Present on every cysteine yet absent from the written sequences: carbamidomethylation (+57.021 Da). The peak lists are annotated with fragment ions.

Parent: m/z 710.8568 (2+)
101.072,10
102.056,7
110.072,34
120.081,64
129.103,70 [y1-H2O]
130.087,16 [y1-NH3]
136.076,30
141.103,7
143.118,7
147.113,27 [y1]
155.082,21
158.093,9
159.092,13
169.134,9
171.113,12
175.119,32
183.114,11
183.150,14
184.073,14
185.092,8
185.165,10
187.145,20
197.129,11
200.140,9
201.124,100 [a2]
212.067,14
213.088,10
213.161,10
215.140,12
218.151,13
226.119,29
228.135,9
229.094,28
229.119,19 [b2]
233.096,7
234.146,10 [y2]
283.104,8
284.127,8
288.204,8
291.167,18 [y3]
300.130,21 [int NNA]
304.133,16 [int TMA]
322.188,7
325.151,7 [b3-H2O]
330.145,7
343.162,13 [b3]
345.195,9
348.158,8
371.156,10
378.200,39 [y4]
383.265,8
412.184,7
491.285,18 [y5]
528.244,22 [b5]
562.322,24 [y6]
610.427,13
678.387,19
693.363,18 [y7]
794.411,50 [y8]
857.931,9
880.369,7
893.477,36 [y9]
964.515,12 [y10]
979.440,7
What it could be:
#1 DINNAVTMALSGSK, firm
Modifications: none
Theoretical neutral mass: 1419.7028 Da
Matched intensity: 46%
Bonds covered: 12 of 13
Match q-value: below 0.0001
Protein match: DNA-directed RNA polymerase subunit (NCU02103, Q7SDN0)
Species: Neurospora crassa
Precursor neutral mass: 1419.699 Da
Order not fixed by the main ion series: D1-I2

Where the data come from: The sample originates from Neurospora crassa. Conditions of this sample: strain: FGSC 2489; genotype: wild type; medium: Vogel's salts, pre-grown on 2% sucrose; treatment: cellobiose; dose: 0.5%; time: 2 minute. The digestion used trypsin. The instrument was Q Exactive.